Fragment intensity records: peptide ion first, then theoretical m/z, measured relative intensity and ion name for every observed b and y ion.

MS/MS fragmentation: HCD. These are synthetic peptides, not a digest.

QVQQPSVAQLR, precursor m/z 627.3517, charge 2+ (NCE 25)
175.119;0.030 y1
228.134;0.120 b2
288.203;0.030 y2
356.193;0.160 b3
385.730;0.090 y7++
416.262;0.040 y3
449.759;0.020 y8++
484.251;0.100 b4
487.299;0.120 y4
513.788;0.070 y9++
586.367;0.030 y5
673.399;0.050 y6
770.452;1.000 y7
898.510;0.210 y8
1026.569;0.240 y9

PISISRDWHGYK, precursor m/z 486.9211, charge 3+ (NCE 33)
147.113;0.140 y1
211.144;0.100 b2
298.176;0.020 b3
310.176;0.100 y2
367.198;0.220 y3
504.257;0.060 y4
524.752;0.040 y8++
546.783;0.020 b9++
575.294;0.070 b10++
581.294;0.060 y9++
624.810;1.000 y10++
681.352;0.470 y11++
690.336;0.060 y5
769.420;0.030 b7
805.363;0.020 y6
955.500;0.020 b8
1048.496;0.030 y8

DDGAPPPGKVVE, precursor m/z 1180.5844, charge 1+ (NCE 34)
288.083;0.060 b3
359.120;0.070 b4
456.173;0.060 b5
474.292;0.020 y4
553.225;0.040 b6
628.366;0.110 y6
725.419;0.490 y7
822.472;1.000 y8
835.394;0.020 b9
893.509;0.010 y9
934.463;0.080 b10
950.531;0.030 y10
1033.531;0.040 b11
1065.557;0.010 y11

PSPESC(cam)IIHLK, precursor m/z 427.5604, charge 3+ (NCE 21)
147.113;0.040 y1
185.092;0.220 b2
255.674;0.030 y4++
260.197;0.050 y2
312.216;0.030 y5++
392.231;0.020 y6++
397.256;0.100 y3
411.187;0.050 b4
435.747;0.040 y7++
498.219;0.030 b5
500.268;0.020 y8++
510.340;0.260 y4
511.242;0.050 b9++
548.795;1.000 y9++
567.784;0.020 b10++
592.311;0.270 y10++
623.424;0.130 y5
658.250;0.120 b6
771.334;0.040 b7
783.455;0.030 y6
870.487;0.080 y7
999.529;0.030 y8

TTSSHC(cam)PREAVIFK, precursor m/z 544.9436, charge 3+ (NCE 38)
147.113;1.000 y1
203.103;0.340 b2
204.136;0.050 y3++
294.181;0.750 y2
407.265;0.140 y3
480.287;0.060 y8++
514.226;0.090 b5
528.730;0.060 b9++
560.303;0.120 y9++
564.249;0.490 b10++
613.783;0.380 b11++
628.832;0.170 y10++
670.325;0.090 b12++
672.348;0.190 y11++
715.864;0.290 y12++
766.388;0.100 y13++
959.567;0.220 y8
1119.598;0.170 y9
1127.490;0.050 b10
1226.558;0.100 b11

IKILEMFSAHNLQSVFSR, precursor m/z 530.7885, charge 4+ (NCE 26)
175.119;0.040 y1
205.113;0.060 y3++
242.186;0.080 b2
254.648;0.040 y4++
262.151;0.110 y2
298.164;0.020 y5++
299.202;0.020 b5++
355.270;0.040 b3
364.722;0.040 b6++
409.219;1.000 y3
428.897;0.020 b11+++
438.257;0.030 b7++
464.905;0.010 y12+++
466.592;0.020 b12+++
468.354;0.020 b4
508.288;0.170 y4
509.278;0.070 b13+++
538.289;0.050 b14+++
544.286;0.080 y9++
579.804;0.060 y10++
585.821;0.010 b10++
595.320;0.580 y5
597.397;0.120 b5
623.320;0.420 y11++
642.842;0.180 b11++
669.688;0.040 y17+++
696.855;0.290 y12++
699.384;0.250 b12++
723.378;0.050 y6
728.438;0.190 b6
762.375;0.070 y13++
763.413;0.170 b13++
806.929;0.220 b14++
826.896;0.030 y14++
836.462;0.020 y7
856.464;0.020 b15++
875.506;0.030 b7
883.438;0.010 y15++
950.505;0.030 y8

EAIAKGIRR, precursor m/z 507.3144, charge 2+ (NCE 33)
175.119;1.000 y1
201.087;0.277 b2
314.171;0.169 b3
315.214;0.096 y5++
350.732;0.096 y6++
385.208;0.036 b4
407.275;0.313 y7++
442.793;0.482 y8++
444.304;0.036 y3
501.326;0.313 y4
629.421;0.133 y5
700.458;0.205 y6
839.510;0.253 b8

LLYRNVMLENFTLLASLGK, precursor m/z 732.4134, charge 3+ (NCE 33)
147.113;0.230 y1
204.134;0.260 y2
227.175;0.240 b2
317.218;0.300 y3
404.250;0.310 y4
475.287;0.540 y5
588.372;0.370 y6
701.456;0.610 y7
759.451;0.400 b6
802.503;0.690 y8
890.492;1.000 b7
949.572;0.390 y9
1003.576;0.730 b8
1041.574;0.260 y18++
1063.615;0.230 y10
1132.618;0.610 b9
1192.657;0.280 y11
1246.661;0.450 b10

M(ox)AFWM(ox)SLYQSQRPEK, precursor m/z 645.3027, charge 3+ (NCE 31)
147.113;0.500 y1
187.108;0.030 y3++
219.080;0.710 b2
329.188;0.060 y5++
366.148;0.680 b3
372.704;0.090 y6++
373.208;0.360 y3
436.733;0.080 y7++
518.265;0.330 y8++
529.309;0.200 y4
552.228;0.080 b4
574.807;0.170 y9++
618.323;0.590 y10++
657.368;0.200 y5
691.840;0.550 y11++
699.263;0.030 b5
744.400;1.000 y6
784.880;0.780 y12++
786.295;0.070 b6
858.414;0.540 y13++
872.458;0.800 y7
893.933;0.190 y14++
1035.522;0.780 y8
1148.606;0.120 y9
1235.638;0.380 y10
1382.673;0.060 y11

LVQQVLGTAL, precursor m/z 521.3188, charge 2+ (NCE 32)
132.102;1.000 y1
203.139;0.510 y2
213.160;0.180 b2
341.218;0.240 b3
469.277;0.300 b4
474.292;0.110 y5
568.345;0.470 b5
681.429;0.080 b6
738.451;0.110 b7
839.499;0.100 b8
910.536;0.080 b9

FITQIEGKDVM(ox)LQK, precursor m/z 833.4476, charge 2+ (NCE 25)
147.113;0.075 y1
261.160;0.175 b2
275.171;0.100 y2
362.207;0.100 b3
388.255;0.075 y3
490.266;0.200 b4
535.291;0.050 y4
603.350;0.200 b5
634.359;0.175 y5
639.824;0.025 b11++
652.848;0.150 y11++
696.366;0.025 b12++
703.371;1.000 y12++
732.393;0.150 b6
749.386;0.125 y6
759.913;0.075 y13++
760.395;0.100 b13++
789.414;0.075 b7
877.481;0.075 y7
934.503;0.350 y8
1032.536;0.150 b9
1063.545;0.600 y9
1131.604;0.075 b10
1176.629;0.225 y10
1278.640;0.075 b11
1391.724;0.075 b12
1405.736;0.125 y12

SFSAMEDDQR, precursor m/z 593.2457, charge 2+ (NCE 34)
175.119;0.620 y1
235.108;0.460 b2
303.178;0.820 y2
322.140;0.210 b3
418.204;0.240 y3
533.231;0.240 y4
662.274;0.510 y5
793.315;0.530 y6
864.352;0.370 y7
951.384;1.000 y8

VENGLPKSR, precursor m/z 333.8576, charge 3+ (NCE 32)
175.119;0.100 y1
229.118;0.020 b2
244.153;0.150 y4++
262.151;0.090 y2
300.695;0.010 y5++
329.206;0.010 y6++
386.227;0.020 y7++
390.246;0.110 y3
487.299;1.000 y4
600.383;0.040 y5
657.404;0.140 y6
771.447;0.020 y7

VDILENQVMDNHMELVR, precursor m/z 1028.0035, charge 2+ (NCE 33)
175.119;0.250 y1
215.103;0.170 b2
274.187;0.110 y2
328.187;0.700 b3
387.271;0.230 y3
441.271;0.150 b4
516.314;0.170 y4
570.313;0.130 b5
572.766;0.030 y9++
622.300;0.040 y10++
647.354;0.190 y5
684.356;0.080 b6
686.329;0.030 y11++
743.350;0.140 y12++
784.413;0.220 y6
807.872;0.100 y13++
812.415;0.130 b7
864.414;0.180 y14++
898.456;0.550 y7
911.483;0.060 b8
920.956;0.070 y15++
978.469;0.050 y16++
1013.483;0.420 y8
1144.524;1.000 y9
1243.592;0.660 y10
1371.651;0.200 y11
1408.653;0.030 b12
1485.694;0.450 y12
1539.693;0.020 b13
1614.736;0.330 y13
1668.736;0.020 b14
1727.820;0.080 y14
1781.820;0.020 b15